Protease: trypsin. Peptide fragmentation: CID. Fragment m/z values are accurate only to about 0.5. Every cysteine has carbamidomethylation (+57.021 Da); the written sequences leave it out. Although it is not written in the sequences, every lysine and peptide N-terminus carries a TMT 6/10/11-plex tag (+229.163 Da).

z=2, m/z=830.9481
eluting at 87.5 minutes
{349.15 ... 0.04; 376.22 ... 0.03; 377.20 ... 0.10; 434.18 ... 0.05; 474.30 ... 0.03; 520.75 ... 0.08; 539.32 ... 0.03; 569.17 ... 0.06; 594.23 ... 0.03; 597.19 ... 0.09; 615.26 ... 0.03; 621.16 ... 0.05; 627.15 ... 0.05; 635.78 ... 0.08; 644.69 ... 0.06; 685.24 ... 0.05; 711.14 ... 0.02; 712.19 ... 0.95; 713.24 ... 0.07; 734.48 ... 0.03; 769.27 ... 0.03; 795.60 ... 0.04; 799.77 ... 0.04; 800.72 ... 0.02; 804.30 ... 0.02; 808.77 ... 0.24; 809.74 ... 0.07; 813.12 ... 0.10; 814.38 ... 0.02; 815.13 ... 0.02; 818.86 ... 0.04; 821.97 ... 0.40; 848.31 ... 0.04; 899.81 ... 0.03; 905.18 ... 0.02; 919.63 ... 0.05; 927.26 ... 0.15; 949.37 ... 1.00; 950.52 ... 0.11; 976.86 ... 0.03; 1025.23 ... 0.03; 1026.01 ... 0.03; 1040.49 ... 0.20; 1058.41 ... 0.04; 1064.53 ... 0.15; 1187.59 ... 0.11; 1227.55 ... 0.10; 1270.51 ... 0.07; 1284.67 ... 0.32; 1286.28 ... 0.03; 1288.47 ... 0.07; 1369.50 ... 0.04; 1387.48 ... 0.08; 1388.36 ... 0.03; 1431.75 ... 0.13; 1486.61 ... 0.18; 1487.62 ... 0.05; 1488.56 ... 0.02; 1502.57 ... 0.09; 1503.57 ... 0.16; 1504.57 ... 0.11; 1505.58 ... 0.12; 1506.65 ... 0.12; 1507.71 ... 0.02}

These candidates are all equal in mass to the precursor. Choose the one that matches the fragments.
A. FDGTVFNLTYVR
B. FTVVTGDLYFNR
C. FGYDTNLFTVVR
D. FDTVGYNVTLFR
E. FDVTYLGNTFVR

C, sequence FGYDTNLFTVVR.

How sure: 99%
Annotated peaks: a(1) 349.15; b(1) 377.20; b(2) 434.18; y(4) 474.30; a(3) 569.17; b(3) 597.19; y(5) 621.16; b(4) 712.19; b(4) 13C 713.24; y(6) 734.48; b(5) 813.12; p-H2O^2+ 821.97; y(7) 848.31; b(6) 927.26; y(8) 949.37; y(8) 13C 950.52; b(7) 1040.49; y(9) 1064.53; b(8) 1187.59; y(10) 1227.55; b(9)-H2O 1270.51; y(11) 1284.67; b(9) 1288.47; b(10)-H2O 1369.50; b(10) 1387.48; b(10) 13C 1388.36; b(11) 1486.61; b(11) 13C 1487.62